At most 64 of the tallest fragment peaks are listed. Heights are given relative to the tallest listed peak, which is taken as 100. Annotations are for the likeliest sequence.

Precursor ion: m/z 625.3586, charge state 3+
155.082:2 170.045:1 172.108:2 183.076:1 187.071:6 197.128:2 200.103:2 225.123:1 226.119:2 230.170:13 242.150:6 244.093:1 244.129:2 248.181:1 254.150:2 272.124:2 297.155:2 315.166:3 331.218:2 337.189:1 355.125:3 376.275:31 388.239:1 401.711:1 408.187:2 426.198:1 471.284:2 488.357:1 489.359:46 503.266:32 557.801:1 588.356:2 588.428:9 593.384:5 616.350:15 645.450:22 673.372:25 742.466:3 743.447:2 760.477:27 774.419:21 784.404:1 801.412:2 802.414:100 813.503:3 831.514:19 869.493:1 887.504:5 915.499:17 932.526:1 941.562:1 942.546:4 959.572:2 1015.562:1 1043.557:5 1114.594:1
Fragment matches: y(1) +K(tmt) (376.275), y(2) +L (489.359), y(3) +V (588.428), y(4) +G (645.450), y(5) +D (760.477), y(6) +A (831.514), y(7) +Q (959.572), b(1) +(tmt)-T (331.218), b(2) +G (388.239), b(3) +D (503.266), b(4) +I (616.350), b(5) +G (673.372), b(6) +E (802.414), b(7) +I (915.499), b(8) +Q (1043.557), b(9) +A (1114.594), y(5)-H2O (742.466), y(5)-NH3 (743.447), y(6)-H2O (813.503), y(7)-H2O (941.562), y(7)-NH3 (942.546), y(7)-H2O++ (471.284), b(6)-H2O (784.404), a(4) (588.356), a(6) (774.419), a(7) (887.504), a(8) (1015.562), int(QA-CO) (172.108), int(GE) (187.071), int(QA) (200.103), int(IQ) (242.150), int(ADG) (244.093), int(DGV) (272.124), intact tag (230.170)
Hits:
* (tmt)-TGDIGEIQADGVLK(tmt) (high)
Modifications: a TMT 6/10/11-plex tag on the N-terminus and a TMT 6/10/11-plex tag on K14
Calculated mass: 1873.0562 Da
Precursor mass error: -1.2 ppm
Intensity explained: 92%
Stretches of unproven order: none

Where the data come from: Material from Drosophila melanogaster was analysed. Conditions of this sample: run type: fraction series; strain: w1118; material: thorax (skeletal muscle), male; mixed conditions: age 1 week and 8 weeks; fraction: 9. Proteins were proteolysed with trypsin. Acquisition: HCD on Orbitrap Fusion.